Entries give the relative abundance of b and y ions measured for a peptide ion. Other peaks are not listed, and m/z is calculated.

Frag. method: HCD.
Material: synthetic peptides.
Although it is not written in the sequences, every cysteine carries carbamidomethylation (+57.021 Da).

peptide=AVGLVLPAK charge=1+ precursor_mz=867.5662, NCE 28
147.1128 5 = y1
171.1128 1 = b2
218.1499 3 = y2
228.1343 5 = b3
315.2027 100 = y3
341.2183 34 = b4
428.2867 41 = y4
440.2867 43 = b5
527.3552 9 = y5
553.3708 22 = b6
640.4392 2 = y6
650.4236 3 = b7
697.4607 8 = y7
721.4607 3 = b8

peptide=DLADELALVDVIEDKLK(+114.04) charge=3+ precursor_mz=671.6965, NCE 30
229.1183 100 = b2
261.1557 35 = y1
300.1554 21 = b3
374.2398 19 = y2
415.1823 10 = b4
430.2478 11 = y6(2+)
479.7820 2 = y7(2+)
502.3347 16 = y3
537.2955 2 = y8(2+)
544.2249 12 = b5
586.8297 3 = y9(2+)
617.3617 44 = y4
643.3718 4 = y10(2+)
657.3090 14 = b6
678.8903 5 = y11(2+)
728.3461 33 = b7
735.4323 5 = y12(2+)
746.4043 87 = y5
799.9536 2 = y13(2+)
841.4302 23 = b8
857.4671 5 = y14(2+)
859.4883 80 = y6
892.9857 14 = y15(2+)
940.4986 11 = b9
958.5568 21 = y7
1055.5255 10 = b10
1073.5837 59 = y8
1154.5940 3 = b11
1172.6521 27 = y9
1285.7362 14 = y10
1356.7733 7 = y11

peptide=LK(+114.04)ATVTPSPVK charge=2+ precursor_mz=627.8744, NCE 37
147.1128 24 = y1
246.1812 7 = y2
343.2340 83 = y3
356.2292 10 = b2
427.2664 14 = b3
430.2660 22 = y4
527.3188 86 = y5
528.3140 16 = b4
571.3324 4 = y10(2+)
627.3824 13 = b5
628.3665 49 = y6
727.4349 13 = y7
728.4301 11 = b6
828.4825 43 = y8
899.5197 100 = y9
912.5149 3 = b8
1141.6576 5 = y10

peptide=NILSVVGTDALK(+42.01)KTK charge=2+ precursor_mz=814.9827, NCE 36
147.1128 7 = y1
228.1343 100 = b2
248.1605 7 = y2
341.2183 35 = b3
376.2554 20 = y3
428.2504 14 = b4
527.3188 1 = b5
546.3610 28 = y4
551.8270 4 = y10(2+)
601.3611 2 = y11(2+)
659.4450 11 = y5
701.4192 5 = y13(2+)
730.4822 19 = y6
845.5091 8 = y7
946.5568 12 = y8
1003.5782 64 = y9
1102.6466 50 = y10
1201.7151 15 = y11
1288.7471 33 = y12
1401.8312 17 = y13

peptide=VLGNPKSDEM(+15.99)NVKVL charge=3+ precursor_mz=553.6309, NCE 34
132.1019 26 = y1
213.1598 100 = b2
231.1703 33 = y2
270.1812 14 = b3
359.2653 74 = y3
384.2242 9 = b4
458.3337 10 = y4
470.7404 2 = b9(2+)
544.2581 2 = b10(2+)
572.3766 10 = y5
589.8079 6 = y10(2+)
601.2795 13 = b11(2+)
638.3343 69 = y11(2+)
695.3558 7 = y12(2+)
714.8612 27 = b13(2+)
719.4120 8 = y6
723.8665 54 = y13(2+)
764.3954 4 = b14(2+)
780.4085 25 = y14(2+)
848.4546 9 = y7
940.4734 6 = b9
963.4816 14 = y8
1050.5135 29 = y9
1178.6085 6 = y10
1201.5518 18 = b11
1275.6613 7 = y11

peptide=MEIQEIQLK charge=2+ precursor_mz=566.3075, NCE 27
147.1128 8 = y1
260.1969 9 = y2
261.0904 100 = b2
374.1744 13 = b3
379.7240 3 = y6(2+)
388.2554 12 = y3
436.2660 22 = y7(2+)
501.3395 16 = y4
502.2330 3 = b4
630.3821 36 = y5
631.2756 5 = b5
744.3597 3 = b6
758.4407 60 = y6
871.5247 78 = y7
1000.5673 23 = y8

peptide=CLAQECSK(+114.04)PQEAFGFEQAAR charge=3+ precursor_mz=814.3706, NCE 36
175.1190 18 = y1
246.1561 7 = y2
274.1220 39 = b2
317.1932 7 = y3
345.1591 42 = b3
445.2518 27 = y4
473.2177 9 = b4
574.2944 17 = y5
602.2603 9 = b5
721.3628 16 = y6
778.3842 77 = y7
925.4526 64 = y8
996.4897 56 = y9
1125.5323 46 = y10
1253.5909 15 = y11
1350.6437 100 = y12

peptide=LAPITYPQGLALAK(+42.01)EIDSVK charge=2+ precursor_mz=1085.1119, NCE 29
147.1128 3 = y1
185.1284 4 = b2
246.1812 2 = y2
282.1812 21 = b3
333.2133 8 = y3
395.2653 5 = b4
448.2402 8 = y4
496.3130 8 = b5
561.3243 6 = y5
659.3763 15 = b6
690.3668 9 = y6
755.9274 32 = y14(2+)
756.4291 35 = b7
837.4590 10 = y15(2+)
860.4724 12 = y7
887.9829 1 = y16(2+)
931.5095 16 = y8
941.5091 3 = b9
993.0513 21 = y18(2+)
1028.5698 2 = y19(2+)
1044.5935 12 = y9
1054.5931 2 = b10
1115.6306 18 = y10
1125.6302 2 = b11
1228.7147 4 = y11
1285.7362 15 = y12
1413.7948 4 = y13
1510.8475 100 = y14
1673.9109 12 = y15
1774.9585 8 = y16

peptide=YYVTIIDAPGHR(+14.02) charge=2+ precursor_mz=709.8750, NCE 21
327.1339 45 = b2
426.2024 12 = b3
480.2677 40 = y4
497.2774 21 = y9(2+)
527.2500 20 = b4
546.8116 39 = y10(2+)
551.3049 42 = y5
640.3341 31 = b5
666.3318 59 = y6
753.4182 8 = b6
779.4158 100 = y7
868.4451 12 = b7
892.4999 28 = y8
939.4822 9 = b8
993.5476 54 = y9
1092.6160 12 = y10